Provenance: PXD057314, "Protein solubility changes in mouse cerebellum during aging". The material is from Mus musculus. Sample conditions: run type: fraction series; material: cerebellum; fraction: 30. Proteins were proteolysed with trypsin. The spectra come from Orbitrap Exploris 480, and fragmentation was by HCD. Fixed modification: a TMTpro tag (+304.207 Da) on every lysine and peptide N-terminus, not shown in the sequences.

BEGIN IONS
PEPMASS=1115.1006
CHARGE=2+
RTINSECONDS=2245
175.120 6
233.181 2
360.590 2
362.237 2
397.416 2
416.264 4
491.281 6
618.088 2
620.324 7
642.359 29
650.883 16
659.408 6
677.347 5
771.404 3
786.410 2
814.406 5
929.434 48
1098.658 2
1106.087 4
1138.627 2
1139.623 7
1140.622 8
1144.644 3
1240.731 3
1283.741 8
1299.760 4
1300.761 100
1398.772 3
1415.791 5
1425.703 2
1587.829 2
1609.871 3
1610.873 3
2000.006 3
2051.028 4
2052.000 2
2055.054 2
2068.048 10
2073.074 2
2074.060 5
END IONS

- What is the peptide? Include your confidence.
  GEEGHDPKEPEQLR
Estimated probability: 0.99

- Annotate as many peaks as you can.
  175.12: y1, 416.26: y3, 642.36: y5, 771.40: y6, 1300.76: y8, 650.88: y8(2+), 1415.79: y9, 1609.87: y11, 362.24: b1, 491.28: b2, 620.32: b3, 677.35: b4, 814.41: b5, 929.43: b6, 1587.83: b9, 1283.74: y8-NH3, 1398.77: y9-NH3, 786.41: a5, 1106.09: prec-H2O(2+), 659.41: internal PKE, 1610.87: y11 M+1

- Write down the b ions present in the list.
  b1, b2, b3, b4, b5, b6 and b9.

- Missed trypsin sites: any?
  The chain stayed uncut after K8, which makes 1.

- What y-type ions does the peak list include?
  y1, y3, y5, y6, y8, y9 and y11.

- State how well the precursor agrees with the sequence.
  Calc. m/z 1115.0914, error +8.2 ppm.